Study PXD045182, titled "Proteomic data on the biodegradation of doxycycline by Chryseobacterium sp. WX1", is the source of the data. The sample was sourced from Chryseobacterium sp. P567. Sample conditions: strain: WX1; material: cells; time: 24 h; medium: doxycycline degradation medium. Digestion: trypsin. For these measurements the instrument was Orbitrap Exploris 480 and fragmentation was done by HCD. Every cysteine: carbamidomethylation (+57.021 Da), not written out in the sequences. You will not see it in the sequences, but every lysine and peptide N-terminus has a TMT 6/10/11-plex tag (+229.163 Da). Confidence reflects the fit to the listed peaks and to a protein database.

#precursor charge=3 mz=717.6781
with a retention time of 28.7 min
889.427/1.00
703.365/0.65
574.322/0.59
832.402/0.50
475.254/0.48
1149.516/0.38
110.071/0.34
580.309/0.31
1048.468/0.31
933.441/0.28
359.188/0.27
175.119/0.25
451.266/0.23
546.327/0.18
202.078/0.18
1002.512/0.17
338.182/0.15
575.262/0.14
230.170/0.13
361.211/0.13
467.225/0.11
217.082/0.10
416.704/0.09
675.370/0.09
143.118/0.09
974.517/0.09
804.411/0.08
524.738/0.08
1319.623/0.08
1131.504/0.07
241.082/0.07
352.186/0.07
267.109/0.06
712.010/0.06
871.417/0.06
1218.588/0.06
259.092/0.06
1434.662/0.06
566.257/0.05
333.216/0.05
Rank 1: MNVEEGLTDTDHEIYR (0.99)
Formula: C88[13C]4H144N23[15N]O33S
Monoisotopic mass: 2150.0153 Da
Bond coverage: 15 of 15
From protein: GTPase Der (der, A0A3G5Z0D3)
Order not fixed by the main ion series: none
Assigned peaks:
110.071  imm(H)
175.119  y1
217.082  internal-TD
230.170  cleaved tag
241.082  internal-EE-H2O
259.092  internal-EE
267.109  internal-HE
333.216  a1
338.182  y2
359.188  y5++
361.211  b1
416.704  y6++
451.266  y3
467.225  y7++
475.254  b2
524.738  y8++
546.327  a3
566.257  y9-H2O++
574.322  b3
575.262  y9++
580.309  y4
675.370  a4
703.365  b4
712.010  p-NH3+++
804.411  a5
832.402  b5
871.417  b6-H2O
889.427  b6
933.441  y7
974.517  a7
1002.512  b7
1048.468  y8
1131.504  y9-H2O
1149.516  y9
1218.588  b9
1319.623  b10
1434.662  b11